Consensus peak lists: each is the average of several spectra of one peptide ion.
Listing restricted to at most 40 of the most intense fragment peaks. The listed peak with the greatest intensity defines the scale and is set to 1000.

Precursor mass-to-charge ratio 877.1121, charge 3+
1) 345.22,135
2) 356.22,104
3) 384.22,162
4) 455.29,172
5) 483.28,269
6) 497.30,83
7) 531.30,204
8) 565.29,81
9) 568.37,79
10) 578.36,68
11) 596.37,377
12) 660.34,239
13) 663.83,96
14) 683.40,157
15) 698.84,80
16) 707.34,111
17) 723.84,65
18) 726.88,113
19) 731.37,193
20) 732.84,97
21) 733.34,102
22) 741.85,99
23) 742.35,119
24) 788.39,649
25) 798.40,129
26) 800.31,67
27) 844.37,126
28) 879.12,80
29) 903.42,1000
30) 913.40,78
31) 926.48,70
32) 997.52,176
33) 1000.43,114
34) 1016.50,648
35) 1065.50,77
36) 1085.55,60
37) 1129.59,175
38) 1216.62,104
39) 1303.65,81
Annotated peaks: y_3 345.22; y_4 531.30; y_5 660.34; y_6 731.37; y_7 788.39; y_8 903.42; y_9 1016.50; y_10 1129.59; y_10++ 565.29; y_11 1216.62; y_12 1303.65; b_5 384.22; b_6 483.28; b_7 596.37; b_8 683.40; b_10 926.48; b_11 997.52; y_13-H2O++ 707.34; y_21-NH3++ 1065.50; b_7-H2O 578.36; a_5 356.22; a_6 455.29; a_7 568.37
Likeliest peptide: GGVGLVLSDQASGGQSSLLDGAEWAVR
Estimated probability: 99%
Matched intensity: 78%
Bonds covered: 16 of 26
Residues whose order the peaks leave open: G1-L5, D9-Q10, S12-Q15, A25-R27

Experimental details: The sample comes from Zea mays. The fragmentation method was CID.